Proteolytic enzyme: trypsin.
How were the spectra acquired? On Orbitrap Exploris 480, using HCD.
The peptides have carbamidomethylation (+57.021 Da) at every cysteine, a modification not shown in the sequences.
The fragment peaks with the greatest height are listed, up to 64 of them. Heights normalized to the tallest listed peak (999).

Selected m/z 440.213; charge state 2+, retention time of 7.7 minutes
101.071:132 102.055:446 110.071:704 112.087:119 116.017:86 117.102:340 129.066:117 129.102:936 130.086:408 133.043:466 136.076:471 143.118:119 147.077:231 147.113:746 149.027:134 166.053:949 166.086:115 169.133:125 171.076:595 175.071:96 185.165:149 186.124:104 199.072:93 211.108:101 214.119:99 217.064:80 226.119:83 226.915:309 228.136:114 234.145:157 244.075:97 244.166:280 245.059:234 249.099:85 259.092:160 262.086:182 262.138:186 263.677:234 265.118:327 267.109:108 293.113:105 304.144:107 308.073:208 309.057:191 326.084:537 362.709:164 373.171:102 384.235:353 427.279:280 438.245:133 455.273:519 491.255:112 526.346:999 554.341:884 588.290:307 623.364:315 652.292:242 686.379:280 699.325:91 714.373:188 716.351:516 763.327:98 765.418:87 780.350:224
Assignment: VQRAVCM[Oxidation] (confident, 99%)
PTMs: oxidation on M7 | Calculated monoisotopic mass: 878.4102 Da | Explained intensity: 47% | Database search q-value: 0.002 | Precursor neutral mass: 878.411 Da | Residues whose order the peaks leave open: none
Peaks accounted for:
526.346 → a5
166.053 → y1
554.341 → b5
326.084 → y2
455.273 → b4
716.351 → y6-CH4SO
133.043 → imm C(cam)
102.055 → y1-CH4SO
384.235 → b3
588.290 → y5-CH4SO
686.379 → a6
427.279 → a4
652.292 → y5
780.350 → y6
308.073 → y2-H2O
714.373 → b6
262.086 → y2-CH4SO
438.245 → b4-NH3
101.071 → imm Q
112.087 → imm R-NH3
228.136 → b2
211.108 → b2-NH3
763.327 → y6-NH3